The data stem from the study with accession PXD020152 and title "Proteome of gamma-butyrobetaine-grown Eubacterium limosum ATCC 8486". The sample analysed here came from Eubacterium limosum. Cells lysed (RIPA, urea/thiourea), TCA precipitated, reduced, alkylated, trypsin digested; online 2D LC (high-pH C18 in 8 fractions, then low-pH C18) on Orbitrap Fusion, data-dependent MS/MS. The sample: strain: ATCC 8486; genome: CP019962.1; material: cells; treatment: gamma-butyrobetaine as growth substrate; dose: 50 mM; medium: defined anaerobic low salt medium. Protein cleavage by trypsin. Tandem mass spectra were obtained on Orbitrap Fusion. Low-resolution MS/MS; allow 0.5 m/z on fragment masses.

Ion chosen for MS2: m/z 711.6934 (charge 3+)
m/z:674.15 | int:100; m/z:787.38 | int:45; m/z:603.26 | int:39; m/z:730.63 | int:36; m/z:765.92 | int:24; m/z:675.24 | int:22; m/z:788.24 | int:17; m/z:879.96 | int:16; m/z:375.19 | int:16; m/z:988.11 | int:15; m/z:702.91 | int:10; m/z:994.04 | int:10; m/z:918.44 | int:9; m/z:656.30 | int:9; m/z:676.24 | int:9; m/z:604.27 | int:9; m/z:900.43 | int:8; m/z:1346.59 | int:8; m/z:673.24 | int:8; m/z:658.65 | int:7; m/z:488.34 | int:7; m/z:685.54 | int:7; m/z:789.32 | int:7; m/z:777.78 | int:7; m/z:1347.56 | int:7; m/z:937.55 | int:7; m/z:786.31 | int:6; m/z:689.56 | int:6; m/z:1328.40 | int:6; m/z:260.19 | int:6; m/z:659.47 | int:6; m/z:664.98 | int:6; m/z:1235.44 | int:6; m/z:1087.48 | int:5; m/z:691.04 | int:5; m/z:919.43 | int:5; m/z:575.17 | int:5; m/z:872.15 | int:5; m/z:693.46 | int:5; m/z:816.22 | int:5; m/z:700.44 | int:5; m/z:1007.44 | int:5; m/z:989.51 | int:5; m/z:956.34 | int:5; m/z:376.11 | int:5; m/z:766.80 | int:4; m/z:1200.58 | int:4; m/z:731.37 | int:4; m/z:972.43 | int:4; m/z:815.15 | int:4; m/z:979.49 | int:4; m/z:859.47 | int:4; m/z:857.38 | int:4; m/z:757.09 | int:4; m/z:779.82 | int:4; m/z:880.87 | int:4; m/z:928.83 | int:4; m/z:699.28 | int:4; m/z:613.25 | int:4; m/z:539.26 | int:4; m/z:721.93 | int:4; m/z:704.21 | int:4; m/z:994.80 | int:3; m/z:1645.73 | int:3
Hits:
1. SADETAVIMADELIADLDLK - very high
Mods: none
Molecular formula: C91H153N21O35S
Theoretical neutral mass: 2132.0559 Da
Matched intensity: 47%
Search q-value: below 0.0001
Order not fixed by the main ion series: S1-A2, D3-A6, V7-M9, D11-E12, I14-A15
Fragment matches:
260.19	y2
375.19	y3
488.34	y4
603.26	y5
787.38	y7
900.43	y8
779.82	y14(2+)
988.11	y18(2+)
575.17	b6
918.44	b9
989.51	b10
765.92	b15(2+)
1645.73	b16
879.96	b17(2+)
937.55	b18(2+)
994.04	b19(2+)
656.30	y6-18 or b7-18
730.63	y13(2+) or b14(2+)
376.11	y3 M+1
604.27	y5 M+1
788.24	y7 M+1
919.43	b9 M+1